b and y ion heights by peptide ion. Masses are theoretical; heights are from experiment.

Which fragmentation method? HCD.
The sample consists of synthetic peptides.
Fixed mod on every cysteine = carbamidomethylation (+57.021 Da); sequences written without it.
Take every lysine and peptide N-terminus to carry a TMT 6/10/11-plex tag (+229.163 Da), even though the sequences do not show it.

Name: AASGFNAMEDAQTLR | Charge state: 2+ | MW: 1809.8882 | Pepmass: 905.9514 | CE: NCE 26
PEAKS
(1510.695, 15) <y14> | (1439.658, 15) <y13> |
(1352.626, 8) <y12> | (1295.605, 8) <y11> |
(1223.556, 62) <b10> | (1148.536, 8) <y10> |
(1108.529, 15) <b9> | (979.487, 15) <b8> |
(963.456, 8) <y8> | (848.446, 15) <b7> |
(777.409, 8) <b6> | (703.373, 15) <y6> |
(663.366, 15) <b5> | (588.346, 100) <y5> |
(516.298, 8) <b4> | (459.276, 15) <b3> |
(372.244, 23) <b2> | (301.207, 31) <b1> |
(175.119, 31) <y1>

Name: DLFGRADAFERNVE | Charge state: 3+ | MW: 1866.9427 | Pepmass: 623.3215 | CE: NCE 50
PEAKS
(1050.485, 2) <y9> | (1004.536, 1) <b7> |
(864.421, 9) <y7> | (793.384, 3) <y6> |
(762.384, 1) <y13 2+> | (676.346, 4) <b10 2+> |
(662.371, 14) <b4> | (646.315, 4) <y5> |
(611.825, 4) <b9 2+> | (605.350, 17) <b3> |
(538.290, 9) <b8 2+> | (517.273, 9) <y4> |
(502.772, 49) <b7 2+> | (458.281, 51) <b2> |
(445.258, 1) <b6 2+> | (409.740, 11) <b5 2+> |
(345.197, 100) <b1> | (247.129, 5) <y2> |
(148.060, 14) <y1>

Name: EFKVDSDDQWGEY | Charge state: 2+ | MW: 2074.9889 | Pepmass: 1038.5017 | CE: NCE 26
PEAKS
(1522.779, 3) <b9> | (1394.720, 10) <b8> |
(1279.693, 5) <b7> | (1077.635, 23) <b5> |
(999.369, 6) <y8> | (962.608, 6) <b4> |
(947.965, 76) <b12 2+> | (883.443, 37) <b11 2+> |
(863.539, 8) <b3> | (854.933, 58) <b10 2+> |
(797.310, 3) <y6> | (761.893, 83) <b9 2+> |
(697.864, 100) <b8 2+> | (682.283, 8) <y5> |
(640.350, 49) <b7 2+> | (582.837, 3) <b6 2+> |
(554.225, 11) <y4> | (506.281, 5) <b2> |
(368.145, 3) <y3> | (359.213, 11) <b1> |
(311.124, 2) <y2> | (182.081, 3) <y1>

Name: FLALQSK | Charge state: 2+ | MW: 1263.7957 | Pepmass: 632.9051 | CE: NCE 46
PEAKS
(888.572, 4) <y6> | (802.502, 4) <b5> |
(775.488, 8) <y5> | (704.450, 11) <y4> |
(674.444, 14) <b4> | (591.366, 17) <y3> |
(561.360, 64) <b3> | (490.323, 68) <b2> |
(463.308, 30) <y2> | (377.239, 100) <b1> |
(376.276, 18) <y1>

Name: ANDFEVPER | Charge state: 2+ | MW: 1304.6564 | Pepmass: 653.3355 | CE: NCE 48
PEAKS
(1005.464, 1) <y8> | (905.457, 1) <b6> |
(806.388, 25) <b5> | (776.394, 15) <y6> |
(677.346, 22) <b4> | (629.325, 2) <y5> |
(530.277, 100) <b3> | (500.283, 28) <y4> |
(415.250, 14) <b2> | (401.214, 33) <y3> |
(304.162, 4) <y2> | (301.207, 21) <b1> |
(175.119, 89) <y1>

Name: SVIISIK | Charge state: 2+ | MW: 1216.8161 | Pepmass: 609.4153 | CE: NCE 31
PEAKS
(901.628, 25) <y6> | (842.555, 18) <b6> |
(802.560, 62) <y5> | (729.471, 32) <b5> |
(689.476, 84) <y4> | (642.439, 76) <b4> |
(576.392, 100) <y3> | (529.355, 95) <b3> |
(489.360, 26) <y2> | (416.271, 81) <b2> |
(376.276, 67) <y1> | (317.202, 55) <b1>

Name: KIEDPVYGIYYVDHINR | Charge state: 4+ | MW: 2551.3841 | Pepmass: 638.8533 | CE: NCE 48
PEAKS
(1140.703, 1) <b6> | (1079.527, 2) <y8> |
(944.582, 8) <b4> | (916.464, 3) <y7> |
(829.555, 2) <b3> | (753.400, 5) <y6> |
(700.512, 2) <b2> | (680.897, 9) <b8 2+> |
(654.332, 8) <y5> | (652.387, 5) <b7 2+> |
(587.428, 5) <b1> | (570.855, 24) <b6 2+> |
(539.305, 30) <y4> | (521.321, 26) <b5 2+> |
(472.794, 100) <b4 2+> | (415.281, 14) <b3 2+> |
(402.246, 8) <y3> | (350.760, 5) <b2 2+> |
(327.670, 2) <y5 2+> | (294.218, 8) <b1 2+> |
(289.162, 6) <y2> | (270.156, 2) <y4 2+> |
(175.119, 17) <y1>

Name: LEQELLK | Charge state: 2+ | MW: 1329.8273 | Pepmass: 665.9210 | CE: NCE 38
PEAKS
(988.588, 19) <y6> | (955.566, 21) <b6> |
(859.545, 17) <y5> | (842.482, 38) <b5> |
(731.486, 17) <y4> | (729.398, 53) <b4> |
(602.444, 33) <y3> | (600.355, 25) <b3> |
(489.360, 43) <y2> | (472.297, 55) <b2> |
(376.276, 100) <y1> | (343.254, 66) <b1>

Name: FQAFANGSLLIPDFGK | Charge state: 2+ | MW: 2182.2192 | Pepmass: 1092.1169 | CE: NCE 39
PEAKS
(1391.788, 10) <b11> | (1278.704, 20) <b10> |
(1218.729, 3) <y9> | (1165.620, 18) <b9> |
(1052.536, 18) <b8> | (1018.613, 5) <y7> |
(965.504, 8) <b7> | (908.483, 13) <b6> |
(905.529, 14) <y6> | (794.440, 19) <b5> |
(792.445, 100) <y5> | (723.403, 30) <b4> |
(695.393, 14) <y4> | (580.366, 46) <y3> |
(576.334, 34) <b3> | (505.297, 43) <b2> |
(433.297, 20) <y2> | (377.239, 26) <b1> |
(376.276, 24) <y1>

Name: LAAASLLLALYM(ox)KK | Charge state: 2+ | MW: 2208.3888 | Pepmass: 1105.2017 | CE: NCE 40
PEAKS
(1340.838, 5) <y7> | (1329.834, 6) <b11> |
(1166.771, 20) <b10> | (1053.687, 49) <b9> |
(982.650, 57) <b8> | (869.566, 100) <b7> |
(756.482, 78) <b6> | (733.534, 37) <y2> |
(643.398, 96) <b5> | (556.366, 59) <b4> |
(485.328, 97) <b3> | (414.291, 79) <b2> |
(376.276, 38) <y1> | (343.254, 88) <b1>

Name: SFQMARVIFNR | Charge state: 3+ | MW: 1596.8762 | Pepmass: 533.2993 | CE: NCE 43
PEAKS
(794.407, 15) <b5> | (723.370, 37) <b4> |
(712.390, 24) <b10 2+> | (655.368, 14) <b9 2+> |
(648.383, 47) <y5> | (592.329, 91) <b3> |
(581.834, 34) <b8 2+> | (549.314, 57) <y4> |
(525.292, 36) <b7 2+> | (503.784, 7) <y8 2+> |
(475.758, 74) <b6 2+> | (464.271, 55) <b2> |
(438.264, 4) <y7 2+> | (436.230, 39) <y3> |
(402.746, 2) <y6 2+> | (317.202, 35) <b1> |
(289.162, 14) <y2> | (175.119, 100) <y1>

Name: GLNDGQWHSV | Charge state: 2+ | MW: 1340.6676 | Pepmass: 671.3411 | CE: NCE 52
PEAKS
(814.426, 18) <b6> | (686.367, 47) <b5> |
(629.346, 100) <b4> | (514.319, 48) <b3> |
(400.276, 47) <b2> | (342.177, 5) <y3> |
(287.192, 70) <b1> | (205.118, 4) <y2> |
(118.086, 2) <y1>

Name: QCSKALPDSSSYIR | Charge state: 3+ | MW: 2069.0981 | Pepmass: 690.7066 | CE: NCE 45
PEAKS
(1146.671, 4) <b6> | (1108.563, 11) <y10> |
(1037.526, 9) <y9> | (1033.586, 6) <b5> |
(962.549, 10) <b4> | (948.500, 2) <b13 2+> |
(924.442, 39) <y8> | (856.946, 3) <y13 2+> |
(827.389, 8) <y7> | (776.930, 1) <y12 2+> |
(766.911, 6) <b10 2+> | (723.395, 8) <b9 2+> |
(712.362, 100) <y6> | (679.879, 29) <b8 2+> |
(625.330, 9) <y5> | (605.291, 15) <b3> |
(573.839, 39) <b6 2+> | (538.298, 7) <y4> |
(519.267, 4) <y9 2+> | (518.259, 15) <b2> |
(517.297, 49) <b5 2+> | (481.778, 37) <b4 2+> |
(451.266, 6) <y3> | (358.229, 33) <b1> |
(288.203, 9) <y2> | (175.119, 82) <y1>

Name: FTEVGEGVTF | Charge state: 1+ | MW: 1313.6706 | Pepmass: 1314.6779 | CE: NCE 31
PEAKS
(1149.599, 24) <b9> | (1048.551, 53) <b8> |
(949.483, 79) <b7> | (892.461, 58) <b6> |
(763.419, 32) <b5> | (706.397, 59) <b4> |
(607.329, 100) <b3> | (478.286, 17) <b2> |
(377.239, 22) <b1> | (267.134, 3) <y2>